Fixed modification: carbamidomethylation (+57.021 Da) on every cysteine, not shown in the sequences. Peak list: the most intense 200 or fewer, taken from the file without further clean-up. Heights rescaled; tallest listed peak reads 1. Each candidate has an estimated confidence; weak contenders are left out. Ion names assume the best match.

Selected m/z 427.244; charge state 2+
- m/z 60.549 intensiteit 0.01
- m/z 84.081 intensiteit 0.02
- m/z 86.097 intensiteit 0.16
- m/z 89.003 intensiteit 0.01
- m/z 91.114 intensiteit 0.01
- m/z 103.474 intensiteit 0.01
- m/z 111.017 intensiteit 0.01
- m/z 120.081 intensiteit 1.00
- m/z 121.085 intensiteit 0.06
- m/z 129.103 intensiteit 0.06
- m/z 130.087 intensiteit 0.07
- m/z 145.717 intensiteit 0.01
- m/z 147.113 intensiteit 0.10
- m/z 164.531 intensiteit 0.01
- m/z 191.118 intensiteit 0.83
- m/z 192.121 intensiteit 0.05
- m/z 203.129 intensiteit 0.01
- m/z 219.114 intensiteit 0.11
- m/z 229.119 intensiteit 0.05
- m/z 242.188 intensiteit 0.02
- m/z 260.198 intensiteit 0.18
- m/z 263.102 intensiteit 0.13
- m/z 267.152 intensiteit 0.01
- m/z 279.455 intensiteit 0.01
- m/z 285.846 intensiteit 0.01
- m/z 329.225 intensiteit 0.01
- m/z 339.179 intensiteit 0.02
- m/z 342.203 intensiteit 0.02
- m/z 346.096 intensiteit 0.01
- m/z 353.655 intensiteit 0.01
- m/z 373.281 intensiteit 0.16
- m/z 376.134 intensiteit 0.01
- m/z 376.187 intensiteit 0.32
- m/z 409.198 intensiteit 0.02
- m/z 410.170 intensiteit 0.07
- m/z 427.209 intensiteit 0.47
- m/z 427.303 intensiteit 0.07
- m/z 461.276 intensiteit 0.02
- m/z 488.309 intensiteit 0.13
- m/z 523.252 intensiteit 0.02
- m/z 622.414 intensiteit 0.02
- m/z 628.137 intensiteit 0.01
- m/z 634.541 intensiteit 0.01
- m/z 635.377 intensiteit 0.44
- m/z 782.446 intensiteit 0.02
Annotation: 147.113 [y1], 260.198 [y2], 373.281 [y3], 488.309 [y4], 635.377 [y5], 782.446 [y6], 219.114 [b2], 129.103 [y1-H2O], 130.087 [y1-NH3], 242.188 [y2-H2O], 191.118 [a2], 229.119 [internal DL], 263.102 [internal FD], 342.203 [internal DLL], 376.187 [internal FDL], 410.170 [internal FFD], 84.081 [imm(K-NH3)], 86.097 [imm(L/I)], 120.081 [imm(F)], 121.085 [imm(F) isotope], 192.121 [a2 isotope]
Peptide call: AFFDLLK
Confidence: 99%
Close rivals: none in contention
Theoretical neutral mass: 852.4745 Da | Intensity explained: 83% | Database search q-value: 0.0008 | Protein match: Mitochondrial outer membrane protein porin (BJF96_g2586, A0A2J8DCR5) | Position in protein: 126-132

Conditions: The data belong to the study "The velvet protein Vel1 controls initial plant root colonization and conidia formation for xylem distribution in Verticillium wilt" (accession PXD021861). This one is from Verticillium dahliae JR2. The sample was digested using trypsin. MS instrument: Q Exactive HF. The peak lists were processed by MaxQuant, which moves fragments of known charge to their 1+ m/z.